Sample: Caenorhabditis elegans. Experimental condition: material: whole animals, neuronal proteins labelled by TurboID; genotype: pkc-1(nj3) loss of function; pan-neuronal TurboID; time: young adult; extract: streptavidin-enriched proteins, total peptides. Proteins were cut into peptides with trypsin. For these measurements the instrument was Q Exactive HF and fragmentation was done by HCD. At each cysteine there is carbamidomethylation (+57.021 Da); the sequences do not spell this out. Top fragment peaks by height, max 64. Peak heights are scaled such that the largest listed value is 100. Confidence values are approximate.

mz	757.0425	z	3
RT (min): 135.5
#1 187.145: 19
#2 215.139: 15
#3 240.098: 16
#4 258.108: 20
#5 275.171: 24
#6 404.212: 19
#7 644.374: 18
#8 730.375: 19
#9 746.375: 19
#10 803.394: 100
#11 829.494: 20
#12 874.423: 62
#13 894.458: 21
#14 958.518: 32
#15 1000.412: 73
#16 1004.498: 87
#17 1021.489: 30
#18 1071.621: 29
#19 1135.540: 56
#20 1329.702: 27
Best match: ASMSRPFGVAMLFAGVDQEGAK
Est. probability: 0.90
Could also be: none
Mods: none
Error: +1.1 ppm
Matched intensity: 62%
Bond coverage: 8 of 21
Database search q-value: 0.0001
From protein: Proteasome subunit alpha type-5 (pas-5, Q95008)
Position in protein: 130-151
Protein's organism: Caenorhabditis elegans
Observed mass: 2268.106 Da
Order not fixed by the main ion series: A1-A10, V16-Q18, G20-K22
What each peak is: int(QE-H2O) (240.10) | int(QE) (258.11) | y3 (275.17) | y4 (404.21) | y7 (746.38) | y8 (803.39) | y9 (874.42) | b10 (1004.50) | y10 (1021.49) | b11 (1135.54)